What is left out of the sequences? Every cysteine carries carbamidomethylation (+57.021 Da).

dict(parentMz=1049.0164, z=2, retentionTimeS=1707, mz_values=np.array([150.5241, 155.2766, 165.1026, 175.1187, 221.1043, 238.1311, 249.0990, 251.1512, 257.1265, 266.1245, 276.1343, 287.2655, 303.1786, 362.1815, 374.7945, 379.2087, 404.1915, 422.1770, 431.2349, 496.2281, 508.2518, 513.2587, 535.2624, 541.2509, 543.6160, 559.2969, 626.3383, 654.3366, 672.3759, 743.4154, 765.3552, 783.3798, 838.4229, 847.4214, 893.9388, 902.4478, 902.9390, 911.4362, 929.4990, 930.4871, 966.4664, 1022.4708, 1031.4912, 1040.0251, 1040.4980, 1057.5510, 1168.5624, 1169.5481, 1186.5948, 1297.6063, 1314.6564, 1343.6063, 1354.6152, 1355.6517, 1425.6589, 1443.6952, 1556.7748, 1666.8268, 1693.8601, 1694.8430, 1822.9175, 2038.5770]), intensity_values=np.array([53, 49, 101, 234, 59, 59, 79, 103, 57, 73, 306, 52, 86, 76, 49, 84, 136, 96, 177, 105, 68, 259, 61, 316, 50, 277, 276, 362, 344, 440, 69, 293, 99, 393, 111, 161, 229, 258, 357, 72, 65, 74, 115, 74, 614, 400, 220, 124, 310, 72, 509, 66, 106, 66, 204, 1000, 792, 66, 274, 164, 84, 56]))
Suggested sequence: FQQHLEQEQWALQQQR (confidence 99%)
PTMs: none
Calculated monoisotopic mass: 2096.0188 Da
Share of listed intensity explained: 77%
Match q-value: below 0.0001
Source protein: Centrosomal protein of 131 kDa (CEP131, Q9UPN4)
Protein positions: 778-793
Taxon: Homo sapiens
Observed mass: 2096.018 Da
Fragment annotation:
- 175.12: y1
- 238.13: int. QH-CO
- 251.15: int. HL
- 257.13: int. QQ
- 266.12: int. QH
- 276.13: b2
- 303.18: y2
- 379.21: int. QHL
- 404.19: b3
- 431.23: y3
- 508.25: int. QHLE
- 513.26: a4
- 541.25: b4
- 559.30: y4
- 626.34: a5
- 654.34: b5
- 672.38: y5
- 743.42: y6
- 783.38: b6
- 838.42: y13-H2O 2+
- 847.42: y13 2+
- 902.45: y14-H2O 2+
- 902.94: y14-NH3 2+
- 911.44: b7
- 929.50: y7
- 966.47: y15-H2O 2+
- 1022.47: b8-H2O
- 1040.03: precursor-H2O 2+
- 1057.55: y8
- 1186.59: y9
- 1314.66: y10
- 1354.62: b10
- 1425.66: b11
- 1443.70: y11
- 1556.77: y12
- 1693.86: y13

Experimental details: The biological material was derived from Homo sapiens. Digested with trypsin. Recorded with HCD fragmentation (instrument: Orbitrap Exploris 240).